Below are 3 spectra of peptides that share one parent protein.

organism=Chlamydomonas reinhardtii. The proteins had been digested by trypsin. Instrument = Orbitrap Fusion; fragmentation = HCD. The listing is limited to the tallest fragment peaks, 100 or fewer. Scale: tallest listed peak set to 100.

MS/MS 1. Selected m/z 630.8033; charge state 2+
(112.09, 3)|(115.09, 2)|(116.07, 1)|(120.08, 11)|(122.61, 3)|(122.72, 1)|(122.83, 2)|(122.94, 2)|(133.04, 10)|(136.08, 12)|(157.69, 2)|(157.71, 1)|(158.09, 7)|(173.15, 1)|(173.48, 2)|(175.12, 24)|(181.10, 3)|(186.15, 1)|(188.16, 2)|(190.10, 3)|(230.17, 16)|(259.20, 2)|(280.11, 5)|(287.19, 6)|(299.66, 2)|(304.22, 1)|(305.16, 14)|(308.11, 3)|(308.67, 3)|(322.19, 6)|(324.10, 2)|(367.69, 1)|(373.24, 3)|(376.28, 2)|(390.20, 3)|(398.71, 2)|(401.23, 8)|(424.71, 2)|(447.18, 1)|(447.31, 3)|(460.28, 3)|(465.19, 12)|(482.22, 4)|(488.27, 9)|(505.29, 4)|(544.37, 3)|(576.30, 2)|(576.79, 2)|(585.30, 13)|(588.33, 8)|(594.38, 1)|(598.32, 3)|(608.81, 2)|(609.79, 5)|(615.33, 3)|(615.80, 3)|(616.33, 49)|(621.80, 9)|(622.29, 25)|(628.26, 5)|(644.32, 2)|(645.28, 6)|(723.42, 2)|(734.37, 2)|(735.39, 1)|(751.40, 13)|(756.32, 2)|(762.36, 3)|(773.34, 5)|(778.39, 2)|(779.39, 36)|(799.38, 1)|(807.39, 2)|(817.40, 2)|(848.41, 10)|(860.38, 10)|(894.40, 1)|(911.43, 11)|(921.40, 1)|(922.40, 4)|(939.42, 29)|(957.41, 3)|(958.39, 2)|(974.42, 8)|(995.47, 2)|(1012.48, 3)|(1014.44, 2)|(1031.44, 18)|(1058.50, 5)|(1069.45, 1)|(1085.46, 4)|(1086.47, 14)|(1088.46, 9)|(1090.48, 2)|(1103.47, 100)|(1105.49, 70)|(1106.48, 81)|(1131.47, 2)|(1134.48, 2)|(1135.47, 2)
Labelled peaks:
y1 +R	175.12
y2 +F	322.19
y3 +C(cam)	482.22
y4 +Y	645.28
y5 +Q	773.34
y6 +S	860.38
y7 +N	974.42
b1 +(tmt)-G	287.19
b2 +N	401.23
b3 +S	488.27
b4 +Q	616.33
b5 +Y	779.39
b6 +C(cam)	939.42
y1-NH3	158.09
y2-NH3	305.16
y3-NH3	465.19
y4-NH3	628.26
y5-NH3	756.32
b4-H2O	598.32
b5-NH3	762.36
b6-H2O	921.40
b6-NH3	922.40
b7-NH3	1069.45
a1	259.20
a2	373.24
a3	460.28
a4	588.33
a5	751.40
a6	911.43
prec-H2O++	621.80
prec-NH3++	622.29
internal-C(cam)F-CO	280.11
internal-C(cam)F	308.11
internal-YC(cam)	324.10
immonium R-NH3	112.09
immonium F	120.08
immonium C(cam)	133.04
immonium Y	136.08
intact tag	230.17
Likeliest peptide: (tmt)-GNSQYC(cam)FR
Confidence in the match: 0.99
Alternatives: n/a

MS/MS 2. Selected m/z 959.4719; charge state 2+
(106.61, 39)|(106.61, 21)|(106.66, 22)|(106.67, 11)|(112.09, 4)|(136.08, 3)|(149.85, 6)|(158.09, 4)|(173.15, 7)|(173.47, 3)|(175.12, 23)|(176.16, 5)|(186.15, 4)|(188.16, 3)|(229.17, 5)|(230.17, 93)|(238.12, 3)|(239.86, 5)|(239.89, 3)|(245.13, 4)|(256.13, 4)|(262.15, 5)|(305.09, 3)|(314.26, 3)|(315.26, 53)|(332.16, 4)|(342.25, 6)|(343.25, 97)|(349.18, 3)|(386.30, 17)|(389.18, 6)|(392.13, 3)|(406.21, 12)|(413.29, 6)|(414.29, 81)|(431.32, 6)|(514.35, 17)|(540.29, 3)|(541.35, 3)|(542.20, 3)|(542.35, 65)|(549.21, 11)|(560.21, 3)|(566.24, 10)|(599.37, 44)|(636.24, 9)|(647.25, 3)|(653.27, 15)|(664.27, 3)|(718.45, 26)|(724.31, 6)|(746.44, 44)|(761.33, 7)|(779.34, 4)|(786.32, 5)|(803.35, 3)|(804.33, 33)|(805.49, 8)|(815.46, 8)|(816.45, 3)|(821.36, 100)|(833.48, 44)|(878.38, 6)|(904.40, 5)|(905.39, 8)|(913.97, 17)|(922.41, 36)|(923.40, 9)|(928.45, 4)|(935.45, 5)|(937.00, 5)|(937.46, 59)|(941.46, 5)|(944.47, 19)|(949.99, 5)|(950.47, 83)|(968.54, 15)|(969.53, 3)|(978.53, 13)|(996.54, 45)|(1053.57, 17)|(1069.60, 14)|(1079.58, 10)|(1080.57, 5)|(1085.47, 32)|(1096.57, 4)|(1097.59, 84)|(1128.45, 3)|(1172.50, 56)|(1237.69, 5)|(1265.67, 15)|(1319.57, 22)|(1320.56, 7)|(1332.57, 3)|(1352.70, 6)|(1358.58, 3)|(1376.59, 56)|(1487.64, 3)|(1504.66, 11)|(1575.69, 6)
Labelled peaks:
y1 +R	175.12
y2 +S	262.15
y3 +S	349.18
y4 +G	406.21
y5 +C(cam)	566.24
y6 +S	653.27
y7 +A	724.31
y8 +P	821.36
y9 +T	922.41
y10 +Y	1085.47
y11 +S	1172.50
y12 +F	1319.57
y13 +G	1376.59
y14 +Q	1504.66
y15 +A	1575.69
b1 +(tmt)-L	343.25
b2 +A	414.29
b3 +Q	542.35
b4 +G	599.37
b5 +F	746.44
b6 +S	833.48
b7 +Y	996.54
b8 +T	1097.59
b10 +PA	1265.67
b11 +S	1352.70
y1-NH3	158.09
y2-NH3	245.13
y3-NH3	332.16
y4-NH3	389.18
y5-NH3	549.21
y6-NH3	636.24
y8-H2O	803.35
y8-NH3	804.33
y9-H2O	904.40
y13-H2O	1358.58
y14-NH3	1487.64
y15-H2O++	779.34
b6-H2O	815.46
b7-H2O	978.53
b8-H2O	1079.58
b8-NH3	1080.57
a1	315.26
a2	386.30
a3	514.35
a5	718.45
a7	968.54
a8	1069.60
prec-H2O++	950.47
internal-PAS-H2O	238.12
internal-PAS	256.13
internal-SC(cam)G	305.09
internal-SC(cam)GS	392.13
internal-PASC(cam)GS	560.21
immonium R-NH3	112.09
immonium Y	136.08
intact tag	230.17
Likeliest peptide: (tmt)-LAQGFSYTPASC(cam)GSSR
Confidence in the match: 0.99
Alternatives: n/a

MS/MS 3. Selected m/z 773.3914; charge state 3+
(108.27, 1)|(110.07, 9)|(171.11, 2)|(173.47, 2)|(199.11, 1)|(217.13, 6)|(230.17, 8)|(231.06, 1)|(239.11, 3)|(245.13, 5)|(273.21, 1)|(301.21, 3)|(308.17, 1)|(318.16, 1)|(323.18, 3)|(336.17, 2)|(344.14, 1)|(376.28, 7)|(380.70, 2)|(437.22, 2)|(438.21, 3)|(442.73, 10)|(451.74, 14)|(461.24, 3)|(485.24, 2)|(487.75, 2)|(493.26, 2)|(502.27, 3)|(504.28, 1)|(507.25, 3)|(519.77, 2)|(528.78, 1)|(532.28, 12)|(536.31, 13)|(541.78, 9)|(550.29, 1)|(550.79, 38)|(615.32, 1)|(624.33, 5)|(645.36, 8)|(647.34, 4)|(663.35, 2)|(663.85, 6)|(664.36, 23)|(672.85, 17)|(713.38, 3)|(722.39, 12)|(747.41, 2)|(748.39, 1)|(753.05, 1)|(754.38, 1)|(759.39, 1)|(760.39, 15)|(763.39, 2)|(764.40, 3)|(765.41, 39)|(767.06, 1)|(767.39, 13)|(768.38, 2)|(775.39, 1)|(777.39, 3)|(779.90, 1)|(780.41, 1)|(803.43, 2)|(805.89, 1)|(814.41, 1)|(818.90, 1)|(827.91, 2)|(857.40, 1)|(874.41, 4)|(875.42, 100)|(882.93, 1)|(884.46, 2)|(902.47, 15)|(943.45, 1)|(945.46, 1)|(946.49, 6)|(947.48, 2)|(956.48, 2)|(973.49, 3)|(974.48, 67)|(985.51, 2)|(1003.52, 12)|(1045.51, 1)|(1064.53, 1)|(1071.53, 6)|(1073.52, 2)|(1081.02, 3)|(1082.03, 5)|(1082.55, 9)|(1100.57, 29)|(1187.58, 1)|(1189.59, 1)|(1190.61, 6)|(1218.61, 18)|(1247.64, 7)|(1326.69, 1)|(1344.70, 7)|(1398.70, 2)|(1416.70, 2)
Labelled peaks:
y1 +K(tmt)	376.28
y2 +C(cam)	536.31
y3 +Q	664.36
y4 +T	765.41
y5 +H	902.47
y5++	451.74
y6 +T	1003.52
y6++	502.27
y7 +P	1100.57
y7++	550.79
y8 +F	1247.64
y8++	624.33
y9 +P	1344.70
y9++	672.85
y10++ +V	722.39
y11++ +D	779.90
b1 +(tmt)-A	301.21
b2 +C(cam)	461.24
b3 +A	532.28
b4 +L	645.36
b5 +D	760.39
b6 +D	875.42
b7 +V	974.48
b8 +P	1071.53
b9 +F	1218.61
b11 +PT	1416.70
b12++ +H	777.39
b13++ +T	827.91
y3-NH3	647.34
y4-H2O	747.41
y4-NH3	748.39
y5-H2O	884.46
y5-H2O++	442.73
y6-H2O	985.51
y6-H2O++	493.26
y7-H2O++	541.78
y8-H2O++	615.32
y9-H2O	1326.69
y9-H2O++	663.85
y10-H2O++	713.38
b6-H2O	857.40
b7-H2O	956.48
b11-H2O	1398.70
b12-H2O++	768.38
b13-H2O++	818.90
b14-H2O++	882.93
a1	273.21
a3	504.28
a7	946.49
a9	1190.61
prec-H2O+++	767.39
internal-PT-CO	171.11
internal-PT	199.11
internal-PF-CO	217.13
internal-DD	231.06
internal-TH	239.11
internal-PF	245.13
internal-PTH-H2O	318.16
internal-PTH	336.17
internal-LDD	344.14
internal-PTHT	437.22
immonium H	110.07
intact tag	230.17
Likeliest peptide: (tmt)-AC(cam)ALDDVPFPTHTQC(cam)K(tmt)
Confidence in the match: 0.99
Alternatives: n/a

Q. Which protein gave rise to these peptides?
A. Pherophorin domain-containing protein (CHLRE_06g299150v5, A0A2K3DQU3).

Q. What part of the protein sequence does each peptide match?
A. GNSQYCFR (60-67), LAQGFSYTPASCGSSR (323-338), ACALDDVPFPTHTQCK (402-417).

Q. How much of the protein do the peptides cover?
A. 40 of 572 amino acid residues (7%).